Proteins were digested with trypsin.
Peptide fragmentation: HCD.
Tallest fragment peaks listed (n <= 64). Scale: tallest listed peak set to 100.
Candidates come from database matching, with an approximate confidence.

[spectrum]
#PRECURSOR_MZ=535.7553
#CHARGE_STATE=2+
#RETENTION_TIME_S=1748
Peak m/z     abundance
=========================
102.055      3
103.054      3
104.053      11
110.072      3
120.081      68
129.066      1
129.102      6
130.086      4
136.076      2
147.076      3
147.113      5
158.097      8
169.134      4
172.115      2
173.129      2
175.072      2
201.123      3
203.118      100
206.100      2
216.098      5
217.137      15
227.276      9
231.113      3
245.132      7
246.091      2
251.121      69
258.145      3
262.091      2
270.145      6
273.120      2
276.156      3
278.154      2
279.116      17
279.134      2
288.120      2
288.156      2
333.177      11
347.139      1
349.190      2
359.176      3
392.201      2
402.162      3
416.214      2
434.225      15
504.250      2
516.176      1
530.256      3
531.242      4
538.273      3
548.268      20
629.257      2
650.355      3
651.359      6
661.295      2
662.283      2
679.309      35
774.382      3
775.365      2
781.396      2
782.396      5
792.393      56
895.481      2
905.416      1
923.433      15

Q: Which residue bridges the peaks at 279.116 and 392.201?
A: Peak-to-peak difference 113.085; matches leucine or isoleucine (L/I), residue mass 113.084.

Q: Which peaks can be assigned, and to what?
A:
- 102.055: immonium E
- 104.053: immonium M
- 120.081: immonium F
- 129.102: y1-18
- 130.086: y1-17
- 147.113: y1
- 216.098: int(NT)
- 217.137: int(ML-28)
- 245.132: int(ML)
- 246.091: int(MN)
- 251.121: a2
- 258.145: y2-18
- 273.120: int(NTG)
- 276.156: y2
- 279.116: b2
- 288.120: int(TGE)
- 333.177: y3
- 347.139: int(MNT)
- 359.176: int(LMN)
- 392.201: b3
- 402.162: int(NTGE)
- 416.214: y4-18
- 434.225: y4
- 530.256: y5-18
- 531.242: y5-17
- 548.268: y5
- 661.295: y6-18
- 662.283: y6-17
- 679.309: y6
- 774.382: y7-18
- 775.365: y7-17
- 792.393: y7
- 905.416: y8-18
- 923.433: y8

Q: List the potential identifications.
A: FMLMNTGEK [0.99]

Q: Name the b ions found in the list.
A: b2 and b3.

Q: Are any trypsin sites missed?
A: No.